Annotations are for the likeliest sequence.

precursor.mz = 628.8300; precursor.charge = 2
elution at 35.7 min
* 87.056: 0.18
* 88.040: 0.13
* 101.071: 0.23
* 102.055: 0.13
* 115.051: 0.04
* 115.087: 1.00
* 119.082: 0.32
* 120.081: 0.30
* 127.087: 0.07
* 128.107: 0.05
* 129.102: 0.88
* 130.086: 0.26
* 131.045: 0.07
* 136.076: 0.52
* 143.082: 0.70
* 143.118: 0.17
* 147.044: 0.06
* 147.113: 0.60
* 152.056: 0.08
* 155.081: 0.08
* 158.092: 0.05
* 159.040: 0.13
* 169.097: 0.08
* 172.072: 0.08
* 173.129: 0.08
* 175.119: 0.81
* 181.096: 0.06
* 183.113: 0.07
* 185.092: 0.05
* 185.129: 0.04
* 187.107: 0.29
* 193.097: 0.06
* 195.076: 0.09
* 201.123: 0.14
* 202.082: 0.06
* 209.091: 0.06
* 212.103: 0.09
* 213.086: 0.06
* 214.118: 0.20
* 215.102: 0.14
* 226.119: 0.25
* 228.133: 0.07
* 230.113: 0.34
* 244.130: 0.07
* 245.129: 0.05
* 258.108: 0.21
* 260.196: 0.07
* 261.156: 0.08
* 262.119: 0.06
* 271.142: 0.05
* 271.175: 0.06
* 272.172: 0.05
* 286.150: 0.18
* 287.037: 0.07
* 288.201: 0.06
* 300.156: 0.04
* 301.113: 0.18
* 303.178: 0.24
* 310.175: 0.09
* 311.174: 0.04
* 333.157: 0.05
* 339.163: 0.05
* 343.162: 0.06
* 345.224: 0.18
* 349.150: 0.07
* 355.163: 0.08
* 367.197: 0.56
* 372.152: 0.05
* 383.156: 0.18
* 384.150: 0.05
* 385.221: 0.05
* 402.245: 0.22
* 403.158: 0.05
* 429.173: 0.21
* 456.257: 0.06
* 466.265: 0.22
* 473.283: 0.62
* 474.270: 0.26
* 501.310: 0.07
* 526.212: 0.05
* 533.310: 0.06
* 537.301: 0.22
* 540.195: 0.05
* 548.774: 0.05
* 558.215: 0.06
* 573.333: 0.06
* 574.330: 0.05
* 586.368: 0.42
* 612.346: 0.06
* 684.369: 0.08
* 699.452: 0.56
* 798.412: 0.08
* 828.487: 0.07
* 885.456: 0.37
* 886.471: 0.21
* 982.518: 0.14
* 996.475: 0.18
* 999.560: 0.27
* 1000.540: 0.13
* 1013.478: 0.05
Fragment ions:
  175.119 y(1) +R
  303.178 y(2) +Q
  402.245 y(3) +V
  473.283 y(4) +A
  586.368 y(5) +I
  699.452 y(6) +L
  828.487 y(7) +E
  999.560 y(9) +NG
  159.040 b(1) +(+43.01)-D
  258.108 b(2) +V
  372.152 b(3) +N
  429.173 b(4) +G
  558.215 b(5) +E
  158.092 y(1)-NH3
  286.150 y(2)-NH3
  385.221 y(3)-NH3
  456.257 y(4)-NH3
  131.045 a(1)
  230.113 a(2)
  271.142 int(VNG)
  300.156 int(GEL)
  301.113 int(NGE)
  87.056 imm. N
  88.040 imm. D
  101.071 imm. Q
  102.055 imm. E
Call: (+43.01)-DVNGELIAVQR
Reliability: very likely
PTMs: carbamylation on the N-terminus
Monoisotopic mass: 1255.6521 Da
Precursor mass error: -5.3 ppm
Species: Homo sapiens
Neutral mass: 1255.645 Da

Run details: Sample origin: Homo sapiens. Sample details: material: lung tissue; clinical group: lung squamous cell carcinoma tumor; method: label-free LC-MS/MS, Q Exactive, basic reversed-phase fractionation; fraction: bRPLC fraction 04. Proteins were proteolysed with trypsin. The experiment used HCD for fragmentation.